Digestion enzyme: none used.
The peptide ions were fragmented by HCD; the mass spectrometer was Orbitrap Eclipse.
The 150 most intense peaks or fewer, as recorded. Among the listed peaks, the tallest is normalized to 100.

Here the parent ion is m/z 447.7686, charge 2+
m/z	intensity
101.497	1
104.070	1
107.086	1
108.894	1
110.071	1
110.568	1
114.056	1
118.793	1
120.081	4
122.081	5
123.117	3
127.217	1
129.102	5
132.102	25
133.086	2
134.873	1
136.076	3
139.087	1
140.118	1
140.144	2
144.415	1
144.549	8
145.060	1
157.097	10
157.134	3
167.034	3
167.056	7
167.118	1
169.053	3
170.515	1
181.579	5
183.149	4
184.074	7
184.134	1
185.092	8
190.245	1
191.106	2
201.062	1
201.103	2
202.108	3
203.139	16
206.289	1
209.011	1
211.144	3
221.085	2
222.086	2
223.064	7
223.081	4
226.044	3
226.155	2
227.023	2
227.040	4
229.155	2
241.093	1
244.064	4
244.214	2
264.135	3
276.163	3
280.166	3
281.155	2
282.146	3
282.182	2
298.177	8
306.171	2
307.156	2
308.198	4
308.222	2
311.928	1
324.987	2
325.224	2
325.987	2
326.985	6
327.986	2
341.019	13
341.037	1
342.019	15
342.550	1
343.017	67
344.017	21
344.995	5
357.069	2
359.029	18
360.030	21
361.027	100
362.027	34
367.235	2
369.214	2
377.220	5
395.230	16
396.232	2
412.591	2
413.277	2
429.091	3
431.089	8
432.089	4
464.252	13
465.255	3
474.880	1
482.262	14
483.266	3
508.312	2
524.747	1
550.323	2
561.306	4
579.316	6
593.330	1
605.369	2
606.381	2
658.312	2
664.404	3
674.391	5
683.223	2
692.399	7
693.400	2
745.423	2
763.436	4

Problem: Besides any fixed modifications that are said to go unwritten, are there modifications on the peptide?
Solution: Negative.

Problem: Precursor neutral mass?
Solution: Using (m/z − 1.00728) × 2, the mass is 893.523 Da.

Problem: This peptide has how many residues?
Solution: Length: 9 residues.

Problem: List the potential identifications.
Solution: SPPLSPLAL (0.99)

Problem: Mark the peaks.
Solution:
ion	m/z
y1	132.102
a2	157.097
b2	185.092
y2	203.139
b3-H2O	264.135
internal PLS-H2O	280.166
b3	282.146
internal PLA	282.182
internal PLS	298.177
internal PPL	308.198
a4	367.235
internal SPLA	369.214
b4-H2O	377.220
b4	395.230
b4 isotope	396.232
y4	413.277
b5-H2O	464.252
b5-H2O isotope	465.255
b5	482.262
b5 isotope	483.266
internal PLSPL	508.312
b6-H2O	561.306
b6	579.316
internal PPLSPL	605.369
a7	664.404
b7-H2O	674.391
b7	692.399
b7 isotope	693.400
b8-H2O	745.423
b8	763.436